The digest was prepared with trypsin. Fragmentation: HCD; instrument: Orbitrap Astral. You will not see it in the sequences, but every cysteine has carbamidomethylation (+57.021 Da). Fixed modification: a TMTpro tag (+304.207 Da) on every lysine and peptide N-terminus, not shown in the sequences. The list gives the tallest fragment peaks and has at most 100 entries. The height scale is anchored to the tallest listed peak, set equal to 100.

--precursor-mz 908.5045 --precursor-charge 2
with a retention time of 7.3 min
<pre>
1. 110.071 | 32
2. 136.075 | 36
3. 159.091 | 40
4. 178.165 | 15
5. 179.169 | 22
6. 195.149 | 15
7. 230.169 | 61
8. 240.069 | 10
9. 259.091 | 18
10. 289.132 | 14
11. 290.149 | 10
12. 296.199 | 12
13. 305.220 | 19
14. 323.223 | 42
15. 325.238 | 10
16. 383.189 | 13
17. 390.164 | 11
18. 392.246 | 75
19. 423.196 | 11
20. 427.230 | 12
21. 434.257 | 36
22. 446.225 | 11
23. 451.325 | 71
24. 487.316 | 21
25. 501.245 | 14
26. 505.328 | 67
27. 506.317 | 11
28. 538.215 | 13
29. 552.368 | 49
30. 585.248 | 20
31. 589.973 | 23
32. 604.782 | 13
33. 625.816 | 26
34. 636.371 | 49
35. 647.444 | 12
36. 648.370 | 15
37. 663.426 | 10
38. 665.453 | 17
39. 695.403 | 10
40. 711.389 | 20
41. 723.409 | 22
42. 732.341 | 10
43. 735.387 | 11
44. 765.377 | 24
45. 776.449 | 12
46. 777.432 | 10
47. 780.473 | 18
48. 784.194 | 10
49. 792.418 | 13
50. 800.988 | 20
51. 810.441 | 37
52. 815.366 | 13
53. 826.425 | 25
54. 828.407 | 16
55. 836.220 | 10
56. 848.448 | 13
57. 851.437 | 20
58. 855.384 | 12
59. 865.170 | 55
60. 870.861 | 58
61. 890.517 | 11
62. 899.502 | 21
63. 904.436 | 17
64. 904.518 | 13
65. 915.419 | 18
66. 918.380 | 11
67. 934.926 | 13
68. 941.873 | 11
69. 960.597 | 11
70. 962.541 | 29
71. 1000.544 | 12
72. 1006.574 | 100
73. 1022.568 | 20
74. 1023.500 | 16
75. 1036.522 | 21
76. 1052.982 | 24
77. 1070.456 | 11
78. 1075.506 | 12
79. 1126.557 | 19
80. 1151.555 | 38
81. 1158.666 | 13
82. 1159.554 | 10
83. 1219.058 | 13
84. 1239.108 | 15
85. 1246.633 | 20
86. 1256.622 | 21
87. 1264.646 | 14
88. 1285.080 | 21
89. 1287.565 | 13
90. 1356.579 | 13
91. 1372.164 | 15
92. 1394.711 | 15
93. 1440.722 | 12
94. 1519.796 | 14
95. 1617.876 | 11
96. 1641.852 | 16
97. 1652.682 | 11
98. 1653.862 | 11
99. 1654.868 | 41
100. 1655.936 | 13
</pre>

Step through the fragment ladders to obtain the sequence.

Neutral mass 1814.994 Da (precursor m/z 908.5045, 2+).

Start at 19.018 (water plus a proton) and follow the y series from the C-terminus:
y1 451.325: +432.307 = K(+304.21)
y2 552.368: +101.043 = T
y3 665.453: +113.085 = L/I
y4 780.473: +115.020 = D
y6 1006.574: +226.101 = possibly E + P (order not shown)
Last y ion to MH+: 809.43 = a gap that this step does not resolve

Reading the b ions from the N-terminus, with a proton (1.007) as the start:
b1 392.246: +391.239 = S with the terminal +304.21
b2 505.328: +113.082 = L/I
b3 636.371: +131.043 = M
b4 723.409: +87.038 = S
b5 810.441: +87.032 = S
b7 1036.522: +226.081 = possibly E + P (order not shown)
b8 1151.555: +115.033 = D
b9 1264.646: +113.091 = L/I
Remainder from the last b ion to MH+ minus water: 533.35 = possibly K(+304.21) + T (order not shown)

These singly charged ions give only part of the sequence: SLMSS{226.081}DLTK. L stands for leucine or isoleucine, which have the same mass.

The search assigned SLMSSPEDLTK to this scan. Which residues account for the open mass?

PE accounts for the 226.081 gap (calc. 226.095).
The whole peptide comes to 1814.994 Da, against 1814.994 measured.

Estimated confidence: 99%
Matched peaks:
451.325 → y_1
552.368 → y_2
665.453 → y_3
780.473 → y_4
1006.574 → y_6
392.246 → b_1
505.328 → b_2
636.371 → b_3
723.409 → b_4
810.441 → b_5
1036.522 → b_7
1151.555 → b_8
1264.646 → b_9
647.444 → y_3-H2O
487.316 → b_2-H2O
792.418 → b_5-H2O
1246.633 → b_9-H2O
899.502 → precursor-H2O++